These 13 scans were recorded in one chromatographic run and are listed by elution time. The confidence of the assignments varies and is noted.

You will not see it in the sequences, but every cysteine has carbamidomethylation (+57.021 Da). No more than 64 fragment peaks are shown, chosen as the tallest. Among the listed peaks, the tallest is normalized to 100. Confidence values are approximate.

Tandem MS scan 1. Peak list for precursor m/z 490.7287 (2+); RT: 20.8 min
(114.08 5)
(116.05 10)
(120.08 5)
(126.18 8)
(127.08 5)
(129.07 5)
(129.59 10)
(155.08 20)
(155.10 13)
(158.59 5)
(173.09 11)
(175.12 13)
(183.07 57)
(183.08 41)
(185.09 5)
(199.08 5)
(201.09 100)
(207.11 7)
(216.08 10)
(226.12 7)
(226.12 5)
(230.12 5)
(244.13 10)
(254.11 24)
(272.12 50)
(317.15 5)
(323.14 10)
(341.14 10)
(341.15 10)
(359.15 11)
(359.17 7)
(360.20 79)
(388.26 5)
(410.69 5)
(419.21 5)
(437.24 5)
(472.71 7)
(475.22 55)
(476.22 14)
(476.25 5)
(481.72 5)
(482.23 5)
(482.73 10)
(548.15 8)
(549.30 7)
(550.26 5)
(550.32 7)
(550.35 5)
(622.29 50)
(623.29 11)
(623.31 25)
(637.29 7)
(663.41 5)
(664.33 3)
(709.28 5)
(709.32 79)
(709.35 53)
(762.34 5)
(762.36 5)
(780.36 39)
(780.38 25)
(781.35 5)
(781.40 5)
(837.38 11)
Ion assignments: {"175.12": "y1", "622.29": "y5", "709.32": "y6", "780.36": "y7", "201.09": "b2", "272.12": "b3", "359.15": "b4", "762.36": "y7-H2O", "183.08": "b2-H2O", "254.11": "b3-H2O", "341.15": "b4-H2O", "173.09": "a2", "244.13": "a3", "481.72": "precursor-H2O²⁺", "482.23": "precursor-NH3²⁺", "623.29": "y5 13C", "623.31": "y5 13C"}
Sequences that fit:
* [Acetyl]-ASASVTCSR	very likely
Precursor error: +3.6 ppm; Cleavages seen: 4 of 8; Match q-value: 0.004

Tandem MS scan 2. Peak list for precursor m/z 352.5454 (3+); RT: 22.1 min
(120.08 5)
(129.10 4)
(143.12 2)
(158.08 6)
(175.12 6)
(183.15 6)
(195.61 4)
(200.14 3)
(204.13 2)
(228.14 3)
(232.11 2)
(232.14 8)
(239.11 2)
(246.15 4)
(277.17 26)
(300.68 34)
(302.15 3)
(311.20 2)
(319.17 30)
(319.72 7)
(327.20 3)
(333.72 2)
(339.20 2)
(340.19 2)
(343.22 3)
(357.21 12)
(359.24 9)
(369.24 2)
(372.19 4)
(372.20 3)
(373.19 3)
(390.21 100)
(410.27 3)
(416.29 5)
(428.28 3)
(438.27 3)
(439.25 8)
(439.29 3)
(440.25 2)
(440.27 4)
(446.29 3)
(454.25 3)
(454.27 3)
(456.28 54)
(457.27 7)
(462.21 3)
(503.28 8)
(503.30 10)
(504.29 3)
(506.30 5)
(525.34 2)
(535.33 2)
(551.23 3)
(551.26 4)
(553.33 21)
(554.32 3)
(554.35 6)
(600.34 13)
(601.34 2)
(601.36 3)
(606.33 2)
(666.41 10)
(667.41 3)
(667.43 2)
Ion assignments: {"175.12": "y1", "232.14": "y2", "319.17": "y3", "390.21": "y4", "195.61": "y4²⁺", "503.30": "y5", "600.34": "y6", "300.68": "y6²⁺", "357.21": "b3", "456.28": "b4", "553.33": "b5", "277.17": "b5²⁺", "666.41": "b6", "302.15": "y3-NH3", "372.19": "y4-H2O", "373.19": "y4-NH3", "339.20": "b3-H2O", "340.19": "b3-NH3", "438.27": "b4-H2O", "439.25": "b4-NH3", "535.33": "b5-H2O", "143.12": "a1", "428.28": "a4", "525.34": "a5", "504.29": "y5 13C", "601.34": "y6 13C", "667.41": "b6 13C", "667.43": "b6 13C"}
Sequences that fit:
* [Acetyl]-KSVVPIASGR	likely

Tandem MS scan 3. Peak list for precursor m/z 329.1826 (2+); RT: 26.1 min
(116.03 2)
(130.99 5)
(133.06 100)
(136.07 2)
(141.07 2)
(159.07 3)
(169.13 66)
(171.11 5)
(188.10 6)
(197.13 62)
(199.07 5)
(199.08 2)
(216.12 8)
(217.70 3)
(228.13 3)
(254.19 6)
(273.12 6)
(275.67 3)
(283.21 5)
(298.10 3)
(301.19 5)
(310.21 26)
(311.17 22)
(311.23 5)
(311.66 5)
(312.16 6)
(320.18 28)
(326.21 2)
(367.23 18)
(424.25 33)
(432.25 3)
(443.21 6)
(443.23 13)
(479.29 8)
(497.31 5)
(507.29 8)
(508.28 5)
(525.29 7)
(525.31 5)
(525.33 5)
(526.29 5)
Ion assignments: {"133.06": "y1", "197.13": "b2", "310.21": "b3", "367.23": "b4", "424.25": "b5", "525.31": "b6", "273.12": "y3-H2O", "443.23": "y5-H2O", "507.29": "b6-H2O", "169.13": "a2", "497.31": "a6", "320.18": "precursor-H2O²⁺", "141.07": "int(GT-H2O)", "159.07": "int(GT)", "228.13": "int(LGG)"}
Sequences that fit:
* [Delta:H(2)C(2)]-AVLGGTN	very likely
Precursor error: +2.0 ppm; Cleavages seen: 5 of 6; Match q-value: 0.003

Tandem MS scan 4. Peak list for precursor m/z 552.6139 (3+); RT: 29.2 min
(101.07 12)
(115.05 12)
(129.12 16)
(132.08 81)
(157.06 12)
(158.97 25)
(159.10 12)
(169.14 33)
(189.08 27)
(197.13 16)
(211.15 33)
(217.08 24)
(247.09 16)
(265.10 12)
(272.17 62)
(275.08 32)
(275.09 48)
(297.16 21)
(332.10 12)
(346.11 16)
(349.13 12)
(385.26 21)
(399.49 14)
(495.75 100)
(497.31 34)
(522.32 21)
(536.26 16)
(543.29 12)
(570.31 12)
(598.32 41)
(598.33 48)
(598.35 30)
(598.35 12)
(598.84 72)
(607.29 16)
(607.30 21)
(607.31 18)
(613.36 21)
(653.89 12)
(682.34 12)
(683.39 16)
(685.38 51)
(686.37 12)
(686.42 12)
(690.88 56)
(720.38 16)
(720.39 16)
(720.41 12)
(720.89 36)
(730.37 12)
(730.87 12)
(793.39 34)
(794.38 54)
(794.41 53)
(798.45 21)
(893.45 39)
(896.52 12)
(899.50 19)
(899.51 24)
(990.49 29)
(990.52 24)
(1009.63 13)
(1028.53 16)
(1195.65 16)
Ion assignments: {"272.17": "y2", "385.26": "y3", "522.32": "y4", "685.38": "y5", "798.45": "y6", "899.51": "y7", "1195.65": "y10", "598.33": "y10²⁺", "690.88": "y12²⁺", "275.09": "b2", "332.10": "b3", "682.34": "y12-NH3²⁺", "247.09": "a2", "297.16": "int(QPA)", "346.11": "int(CGQ)", "101.07": "imm Q", "598.84": "y10²⁺ 13C"}
Sequences that fit:
* NCGQPAQTLYHIPR as its M+1 isotope	near certain
Cleavages seen: 9 of 13

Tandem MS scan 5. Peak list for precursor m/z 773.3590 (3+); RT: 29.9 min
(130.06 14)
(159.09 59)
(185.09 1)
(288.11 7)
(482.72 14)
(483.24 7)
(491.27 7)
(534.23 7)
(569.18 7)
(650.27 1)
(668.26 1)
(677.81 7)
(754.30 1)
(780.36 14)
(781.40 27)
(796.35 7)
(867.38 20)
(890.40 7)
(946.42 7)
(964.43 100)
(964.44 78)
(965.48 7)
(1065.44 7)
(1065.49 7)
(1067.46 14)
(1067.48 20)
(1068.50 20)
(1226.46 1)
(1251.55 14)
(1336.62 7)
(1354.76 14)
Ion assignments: {"491.27": "y5", "780.36": "y8", "867.38": "y9", "964.43": "y10", "482.72": "y10²⁺", "1065.49": "y11", "1251.55": "y12", "185.09": "b2", "668.26": "b6", "1067.48": "b10", "677.81": "b12²⁺", "946.42": "y10-H2O", "650.27": "b6-H2O", "1336.62": "b12-H2O", "159.09": "imm W"}
Sequences that fit:
* PSCHSVITGQWTPSSSDTSAGR	very likely
Precursor error: +6.8 ppm; Cleavages seen: 8 of 21; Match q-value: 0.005

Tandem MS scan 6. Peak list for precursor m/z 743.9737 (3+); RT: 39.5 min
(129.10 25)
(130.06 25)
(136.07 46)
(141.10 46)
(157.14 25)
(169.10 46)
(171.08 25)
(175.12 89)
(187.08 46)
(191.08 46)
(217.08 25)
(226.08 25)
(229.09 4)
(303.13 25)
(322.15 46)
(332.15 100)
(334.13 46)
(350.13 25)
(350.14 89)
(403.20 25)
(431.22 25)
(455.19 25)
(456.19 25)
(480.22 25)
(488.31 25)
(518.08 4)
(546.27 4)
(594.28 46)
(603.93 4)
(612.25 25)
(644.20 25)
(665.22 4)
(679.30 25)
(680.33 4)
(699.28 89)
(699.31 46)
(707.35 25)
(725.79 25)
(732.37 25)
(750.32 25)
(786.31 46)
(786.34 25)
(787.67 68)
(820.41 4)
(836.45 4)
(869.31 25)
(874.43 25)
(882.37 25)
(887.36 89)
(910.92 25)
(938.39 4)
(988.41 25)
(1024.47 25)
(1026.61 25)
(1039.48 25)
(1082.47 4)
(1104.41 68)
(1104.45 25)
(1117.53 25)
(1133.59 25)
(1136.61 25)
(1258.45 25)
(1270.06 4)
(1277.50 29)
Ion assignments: {"175.12": "y1", "612.25": "y4", "699.28": "y5", "786.31": "y6", "887.36": "y7", "1104.41": "y9", "350.14": "b2", "1258.45": "y11-H2O", "136.07": "a1", "322.15": "a2", "332.15": "int(PAY)", "431.22": "int(PAYV)"}
Sequences that fit:
* YWPAYVSSN[Deamidated]GGCTSSCNYR	likely
* YWPAYVSSNGGCTSSCNYR as its M+1 isotope	long shot
The 1 Da shift has two readings: isotope or deamidation.

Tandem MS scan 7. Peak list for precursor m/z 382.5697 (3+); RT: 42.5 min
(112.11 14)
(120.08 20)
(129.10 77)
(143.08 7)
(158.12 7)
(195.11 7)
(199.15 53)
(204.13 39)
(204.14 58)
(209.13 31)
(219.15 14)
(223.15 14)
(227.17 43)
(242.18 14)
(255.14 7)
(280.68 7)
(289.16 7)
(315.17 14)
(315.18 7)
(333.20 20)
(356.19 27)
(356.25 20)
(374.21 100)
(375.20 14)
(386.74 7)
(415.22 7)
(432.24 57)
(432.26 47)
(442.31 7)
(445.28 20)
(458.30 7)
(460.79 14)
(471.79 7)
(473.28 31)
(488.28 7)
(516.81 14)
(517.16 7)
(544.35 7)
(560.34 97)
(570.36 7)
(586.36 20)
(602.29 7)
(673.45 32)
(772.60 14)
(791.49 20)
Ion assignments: {"204.13": "y2", "432.24": "y4", "560.34": "y5", "280.68": "y5²⁺", "673.45": "y6", "386.74": "y7²⁺", "374.21": "b3", "473.28": "b4", "586.36": "b5", "471.79": "b8²⁺", "129.10": "y1-H2O", "315.17": "y3-H2O", "415.22": "y4-NH3", "209.13": "b2-H2O", "356.19": "b3-H2O", "112.11": "a1", "199.15": "a2", "445.28": "a4", "242.18": "int(LK)", "120.08": "imm F"}
Sequences that fit:
* [Delta:H(2)C(2)]-LSFVLKVEGK	very likely
Precursor error: +1.5 ppm; Cleavages seen: 5 of 9; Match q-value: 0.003

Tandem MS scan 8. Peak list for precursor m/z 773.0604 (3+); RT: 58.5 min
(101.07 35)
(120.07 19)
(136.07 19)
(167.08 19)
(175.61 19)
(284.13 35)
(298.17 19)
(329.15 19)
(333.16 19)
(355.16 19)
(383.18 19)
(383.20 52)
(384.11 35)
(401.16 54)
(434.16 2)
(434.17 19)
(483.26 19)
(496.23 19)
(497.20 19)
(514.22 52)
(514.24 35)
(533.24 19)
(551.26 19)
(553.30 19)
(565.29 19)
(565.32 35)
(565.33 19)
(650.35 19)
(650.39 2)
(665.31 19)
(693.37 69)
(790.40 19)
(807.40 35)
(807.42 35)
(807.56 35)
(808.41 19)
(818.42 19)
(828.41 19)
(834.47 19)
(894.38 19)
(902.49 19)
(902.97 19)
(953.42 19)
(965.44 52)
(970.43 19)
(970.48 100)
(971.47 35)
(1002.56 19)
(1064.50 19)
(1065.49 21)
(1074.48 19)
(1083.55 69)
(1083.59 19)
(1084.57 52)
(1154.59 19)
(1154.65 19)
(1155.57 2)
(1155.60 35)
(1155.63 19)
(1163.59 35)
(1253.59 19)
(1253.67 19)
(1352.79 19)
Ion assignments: {"565.32": "y4", "693.37": "y5", "807.40": "y6", "970.48": "y7", "1083.55": "y8", "1154.59": "y9", "1253.67": "y10", "1352.79": "y11", "818.42": "y14²⁺", "902.49": "y16²⁺", "514.22": "b5", "965.44": "b10", "1064.50": "b11", "1163.59": "b12", "790.40": "y6-NH3", "953.42": "y7-NH3", "384.11": "b4-NH3", "496.23": "b5-H2O", "497.20": "b5-NH3", "665.31": "b7-NH3", "284.13": "int(PGE)", "355.16": "int(APGE)", "383.20": "int(PGEV)", "553.30": "int(PGEVVA)", "101.07": "imm Q", "136.07": "imm Y", "808.41": "y6 13C", "1065.49": "b11 13C", "1084.57": "y8 13C", "1155.57": "y9 13C"}
Sequences that fit:
* N[Deamidated]GNNLPAPGEVVALYNQYNIR	likely
* NGN[Deamidated]NLPAPGEVVALYNQYNIR	long shot
* NGNN[Deamidated]LPAPGEVVALYNQYNIR	long shot
The site of the modification is ambiguous.

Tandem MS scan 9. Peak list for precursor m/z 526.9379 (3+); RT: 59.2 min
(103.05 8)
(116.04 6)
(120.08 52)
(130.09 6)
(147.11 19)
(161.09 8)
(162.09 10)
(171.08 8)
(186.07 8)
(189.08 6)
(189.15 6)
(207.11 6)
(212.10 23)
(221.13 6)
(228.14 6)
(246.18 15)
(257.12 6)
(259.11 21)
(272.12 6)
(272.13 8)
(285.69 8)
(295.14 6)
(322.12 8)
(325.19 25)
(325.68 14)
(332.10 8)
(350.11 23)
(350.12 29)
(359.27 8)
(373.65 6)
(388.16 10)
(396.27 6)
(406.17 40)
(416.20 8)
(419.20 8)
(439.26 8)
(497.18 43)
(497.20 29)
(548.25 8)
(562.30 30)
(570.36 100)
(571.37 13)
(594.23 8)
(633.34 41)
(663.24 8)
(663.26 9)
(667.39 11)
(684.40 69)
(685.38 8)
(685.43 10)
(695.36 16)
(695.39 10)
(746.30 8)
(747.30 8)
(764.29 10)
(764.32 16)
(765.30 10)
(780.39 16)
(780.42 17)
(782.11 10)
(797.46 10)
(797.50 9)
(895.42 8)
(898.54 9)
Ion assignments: {"147.11": "y1", "246.18": "y2", "359.27": "y3", "570.36": "y5", "285.69": "y5²⁺", "684.40": "y6", "797.50": "y7", "898.54": "y8", "695.36": "y12²⁺", "350.12": "b2", "497.18": "b3", "594.23": "b4", "895.42": "b7", "130.09": "y1-NH3", "667.39": "y6-NH3", "332.10": "b2-H2O", "663.26": "b5-H2O", "764.32": "b6-H2O", "162.09": "a1", "322.12": "a2", "161.09": "int(ST-CO)", "171.08": "int(ST-H2O)", "189.08": "int(ST)", "212.10": "int(NP)", "228.14": "int(LN)", "325.19": "int(LNP)", "120.08": "imm F"}
Sequences that fit:
* [Acetyl]-FCFPSTLNPNLVK	very likely
Precursor error: +0.4 ppm; Cleavages seen: 11 of 12; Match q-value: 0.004; Source protein: Cucumisin (VIT_13s0019g02490, F6HNS9)

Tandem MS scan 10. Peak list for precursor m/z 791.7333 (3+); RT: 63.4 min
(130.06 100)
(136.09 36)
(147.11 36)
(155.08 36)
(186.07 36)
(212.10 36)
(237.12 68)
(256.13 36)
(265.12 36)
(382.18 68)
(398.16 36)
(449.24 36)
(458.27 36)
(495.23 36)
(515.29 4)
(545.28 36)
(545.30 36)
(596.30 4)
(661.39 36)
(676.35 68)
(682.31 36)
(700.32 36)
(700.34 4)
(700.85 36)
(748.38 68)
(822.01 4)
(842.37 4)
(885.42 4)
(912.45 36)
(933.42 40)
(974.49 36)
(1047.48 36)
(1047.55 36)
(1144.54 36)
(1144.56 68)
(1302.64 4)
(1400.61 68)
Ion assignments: {"458.27": "y4", "545.30": "y5", "676.35": "y6", "1047.48": "y9", "1144.56": "y10", "1302.64": "y12", "700.34": "y13²⁺", "265.12": "b2", "748.38": "y14-NH3²⁺", "237.12": "a2", "256.13": "int(PGT)", "449.24": "int(LTYA)", "700.85": "y13²⁺ 13C"}
Sequences that fit:
* TYLTYAFLPGTPNWAMSPVSR as its M+1 isotope	very likely
Cleavages seen: 8 of 20

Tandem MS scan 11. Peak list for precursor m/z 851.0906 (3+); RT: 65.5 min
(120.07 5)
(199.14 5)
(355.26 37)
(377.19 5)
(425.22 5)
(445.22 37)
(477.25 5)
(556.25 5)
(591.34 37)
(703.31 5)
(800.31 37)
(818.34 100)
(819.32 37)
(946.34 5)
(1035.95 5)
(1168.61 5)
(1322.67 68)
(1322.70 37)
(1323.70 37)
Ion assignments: {"377.19": "y3", "591.34": "y5", "1168.61": "y10", "1322.67": "y12", "445.22": "b4", "703.31": "b6", "818.34": "b7", "556.25": "b5-H2O", "800.31": "b7-H2O", "199.14": "a2"}
Sequences that fit:
* [Delta:H(2)C(2)]-ISMSEEDLLNAPGEVYSVTLTEK	toss-up

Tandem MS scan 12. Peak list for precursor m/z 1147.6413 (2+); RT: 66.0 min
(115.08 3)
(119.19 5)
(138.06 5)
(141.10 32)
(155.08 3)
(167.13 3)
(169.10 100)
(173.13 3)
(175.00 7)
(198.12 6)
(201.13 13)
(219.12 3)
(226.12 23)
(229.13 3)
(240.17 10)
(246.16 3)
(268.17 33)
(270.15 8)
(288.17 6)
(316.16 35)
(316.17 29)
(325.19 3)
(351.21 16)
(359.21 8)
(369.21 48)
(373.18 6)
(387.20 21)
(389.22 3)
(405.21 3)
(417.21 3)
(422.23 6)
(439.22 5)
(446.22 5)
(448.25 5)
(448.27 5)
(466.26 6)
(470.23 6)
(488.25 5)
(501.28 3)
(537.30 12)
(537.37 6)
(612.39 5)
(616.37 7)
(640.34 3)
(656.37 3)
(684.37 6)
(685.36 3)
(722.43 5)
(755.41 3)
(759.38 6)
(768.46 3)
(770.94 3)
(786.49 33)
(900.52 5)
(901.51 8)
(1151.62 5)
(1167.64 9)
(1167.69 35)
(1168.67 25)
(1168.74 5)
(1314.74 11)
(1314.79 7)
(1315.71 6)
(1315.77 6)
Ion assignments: {"246.16": "y2", "616.37": "y6", "786.49": "y8", "900.52": "y9", "1167.69": "y12", "1314.74": "y13", "169.10": "b2", "268.17": "b3", "369.21": "b4", "466.26": "b5", "537.30": "b6", "684.37": "b7", "755.41": "b8", "229.13": "y2-NH3", "768.46": "y8-H2O", "351.21": "b4-H2O", "448.25": "b5-H2O", "141.10": "a2", "240.17": "a3", "656.37": "a7", "155.08": "int(PG)", "198.12": "int(PQ-CO)", "226.12": "int(PQ)", "316.16": "int(PAF)", "373.18": "int(PQF)", "387.20": "int(PAFA)", "417.21": "int(TPAF)", "439.22": "int(PGLNG)", "640.34": "int(PQFPGL)", "1315.77": "y13 13C"}
Sequences that fit:
* [Delta:H(2)C(2)]-AAVTPAFAPQFPGLNGLGLSIAR	toss-up
* [Delta:H(2)C(2)]-AAVTPAFAPQFPGLNGLGLSLAR	toss-up
Leucine and isoleucine cannot be told apart here.

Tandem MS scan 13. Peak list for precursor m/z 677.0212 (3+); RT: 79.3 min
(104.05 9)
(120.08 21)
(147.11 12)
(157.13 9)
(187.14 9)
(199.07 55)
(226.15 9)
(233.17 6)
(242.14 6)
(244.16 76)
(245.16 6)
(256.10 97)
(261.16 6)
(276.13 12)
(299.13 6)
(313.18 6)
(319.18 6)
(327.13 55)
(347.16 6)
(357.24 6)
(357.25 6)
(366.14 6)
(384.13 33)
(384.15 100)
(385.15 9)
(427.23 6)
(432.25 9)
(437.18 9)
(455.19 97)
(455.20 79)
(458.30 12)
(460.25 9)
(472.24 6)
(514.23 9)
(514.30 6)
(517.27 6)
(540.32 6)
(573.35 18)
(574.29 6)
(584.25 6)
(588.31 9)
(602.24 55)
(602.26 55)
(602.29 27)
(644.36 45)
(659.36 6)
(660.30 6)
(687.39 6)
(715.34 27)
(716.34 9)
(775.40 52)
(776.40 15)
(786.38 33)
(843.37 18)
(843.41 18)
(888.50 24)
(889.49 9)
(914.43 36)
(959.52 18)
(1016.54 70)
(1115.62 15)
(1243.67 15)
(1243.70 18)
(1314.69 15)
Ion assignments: {"147.11": "y1", "244.16": "y2", "357.25": "y3", "458.30": "y4", "644.36": "y6", "775.40": "y7", "888.50": "y8", "959.52": "y9", "1016.54": "y10", "1115.62": "y11", "1243.67": "y13", "1314.69": "y14", "199.07": "b2", "256.10": "b3", "327.13": "b4", "384.15": "b5", "455.19": "b6", "602.26": "b7", "715.34": "b8", "786.38": "b9", "843.41": "b10", "914.43": "b11", "226.15": "y2-H2O", "366.14": "b5-H2O", "437.18": "b6-H2O", "584.25": "b7-H2O", "299.13": "a4", "233.17": "int(FL-CO)", "261.16": "int(FL)", "276.13": "int(GAF)", "313.18": "int(LAGA)", "120.08": "imm F", "245.16": "y2 13C", "716.34": "b8 13C", "776.40": "y7 13C", "889.49": "y8 13C"}
Sequences that fit:
* TN[Ammonia-loss]GAGAFLAGAVGALMADTLPK	likely

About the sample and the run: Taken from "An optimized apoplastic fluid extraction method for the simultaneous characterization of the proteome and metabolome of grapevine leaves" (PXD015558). This sample is of Vitis vinifera origin. The study optimises a vacuum-infiltration-centrifugation method to extract apoplastic fluid from grapevine leaves for simultaneous proteome and metabolome profiling. Two cultivars, Trincadeira and Regent, were sampled from clonal plants. Proteins were fractionated by 1D gel and digested in-gel. Sample details: material: leaf apoplastic fluid; extract: apoplastic proteins, methanol/ammonium acetate precipitated, in-gel trypsin digest. Digestion enzyme: trypsin. Acquisition instrument: TripleTOF 6600.